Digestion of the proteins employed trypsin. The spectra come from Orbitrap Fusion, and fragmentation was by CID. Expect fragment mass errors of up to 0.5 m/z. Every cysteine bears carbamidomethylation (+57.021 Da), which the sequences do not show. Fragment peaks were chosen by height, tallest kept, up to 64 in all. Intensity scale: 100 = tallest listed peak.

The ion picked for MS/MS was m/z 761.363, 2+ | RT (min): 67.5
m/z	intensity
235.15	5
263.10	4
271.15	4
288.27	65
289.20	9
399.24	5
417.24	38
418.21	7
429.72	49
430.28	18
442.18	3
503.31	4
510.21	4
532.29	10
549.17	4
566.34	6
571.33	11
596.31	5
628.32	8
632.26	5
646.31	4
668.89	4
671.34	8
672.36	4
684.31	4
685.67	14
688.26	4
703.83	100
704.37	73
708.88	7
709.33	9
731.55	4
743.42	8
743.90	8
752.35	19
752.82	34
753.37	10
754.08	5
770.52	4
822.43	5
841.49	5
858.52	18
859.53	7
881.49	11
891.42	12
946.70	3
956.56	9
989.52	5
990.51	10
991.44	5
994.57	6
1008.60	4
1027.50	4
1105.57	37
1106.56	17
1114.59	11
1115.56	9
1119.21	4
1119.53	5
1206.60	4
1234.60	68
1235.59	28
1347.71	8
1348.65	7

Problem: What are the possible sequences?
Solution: DFQSADAVRDELR
Confidence: very strong

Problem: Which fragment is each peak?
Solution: a2 at 235.15, b2 at 263.10, y2-NH3 at 271.15, y2 at 288.27, y3-H2O at 399.24, y3 at 417.24, y3 isotope at 418.21, y7++ at 429.72, y4 or b5-NH3 at 532.29, b5 at 549.17, y10++ at 566.34, b6-H2O at 646.31, y5-NH3 at 671.34, y5-NH3 isotope at 672.36, y12++ at 703.83, p-H2O++ at 752.82, y6-NH3 at 770.52, y7-NH3 at 841.49, y7 at 858.52, y7 isotope at 859.53, y8-NH3 at 956.56, b9 at 990.51, b9 isotope at 991.44, y9-NH3 at 1027.50, b10 at 1105.57, b10 isotope at 1106.56, y10-NH3 at 1114.59, y10-NH3 isotope at 1115.56, a11 at 1206.60, b11 at 1234.60, b11 isotope at 1235.59, b12 at 1347.71, b12 isotope at 1348.65

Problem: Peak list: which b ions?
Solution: b2, b5, b9, b10, b11 and b12.

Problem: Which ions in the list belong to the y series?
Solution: y2, y3, y7, y10 and y12.

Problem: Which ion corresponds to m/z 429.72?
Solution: m/z: 429.72 | Ion: y7++ | Description: the last 7 residues (AVRDELR), charge 2+

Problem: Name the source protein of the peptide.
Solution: Cysteinyl-tRNA ligase anticodon binding domain-containing protein (AB1Y20_005677, A0AB34J786), residues 220 to 232.